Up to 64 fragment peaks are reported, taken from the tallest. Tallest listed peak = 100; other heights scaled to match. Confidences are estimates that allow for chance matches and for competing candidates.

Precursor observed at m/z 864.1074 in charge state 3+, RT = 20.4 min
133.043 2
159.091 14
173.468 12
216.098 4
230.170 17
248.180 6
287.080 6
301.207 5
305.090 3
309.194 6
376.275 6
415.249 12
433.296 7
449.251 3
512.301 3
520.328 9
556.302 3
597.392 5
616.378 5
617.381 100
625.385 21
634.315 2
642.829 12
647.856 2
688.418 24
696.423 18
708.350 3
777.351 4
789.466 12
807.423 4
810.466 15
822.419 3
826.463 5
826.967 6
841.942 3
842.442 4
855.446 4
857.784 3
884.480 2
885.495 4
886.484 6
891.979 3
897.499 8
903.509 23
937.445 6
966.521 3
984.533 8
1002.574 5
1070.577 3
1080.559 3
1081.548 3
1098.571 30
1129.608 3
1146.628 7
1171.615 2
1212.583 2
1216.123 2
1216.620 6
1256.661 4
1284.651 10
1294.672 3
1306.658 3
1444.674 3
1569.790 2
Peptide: (+229.16)-ANPIANSSNWC(+57.02)GSVNTAPSGK(+229.16)
Match probability: 0.99
Molecular formula: C104[13C]8H178N30[15N]2O36S | Calculated mass: 2589.3011 Da | Matched intensity: 79% | Backbone bonds with an ion: 19 of 20 | Protein: Uncharacterized protein (CTHT_0046820, G0S9R2)
Fragment ions: 133.04: immonium C(cam), 159.09: immonium W, 216.10: internal-NT, 230.17: intact tag, 287.08: internal-C(+57.02)GS-H2O, 301.21: b1, 305.09: internal-C(+57.02)GS, 309.19: y4(2+), 376.28: y1, 415.25: b2, 433.30: y2, 512.30: b3, 520.33: y3, 597.39: a4, 617.38: y4, 625.39: b4, 688.42: y5, 696.42: b5, 789.47: y6, 810.47: b6, 885.50: y7-H2O, 886.48: y7-NH3, 897.50: b7, 903.51: y7, 966.52: b8-H2O, 984.53: b8, 1002.57: y8, 1070.58: a9, 1080.56: b9-H2O, 1081.55: b9-NH3, 1098.57: b9, 1129.61: y10-NH3, 1146.63: y10, 1256.66: a10, 1284.65: b10, 1306.66: y11, 1444.67: b11

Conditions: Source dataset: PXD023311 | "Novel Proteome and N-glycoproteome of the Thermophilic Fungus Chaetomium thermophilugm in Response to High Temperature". Sampled organism(s): Thermochaetoides thermophila. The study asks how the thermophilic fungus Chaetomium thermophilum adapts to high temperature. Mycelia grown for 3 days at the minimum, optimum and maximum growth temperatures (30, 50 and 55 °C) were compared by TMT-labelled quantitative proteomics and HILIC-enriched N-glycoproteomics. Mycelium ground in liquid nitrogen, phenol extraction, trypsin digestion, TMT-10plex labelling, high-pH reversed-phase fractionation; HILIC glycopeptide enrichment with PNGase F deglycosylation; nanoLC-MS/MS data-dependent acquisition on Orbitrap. Experimental condition: strain: CGMCC 3.17990; material: mycelium; medium: CCM medium; time: 3 days growth; temperature: 30, 50 and 55 °C mixed in one TMT set; fraction: 17. Digestion of the proteins employed trypsin. Mass spectrometer Q Exactive Plus, fragmentation HCD.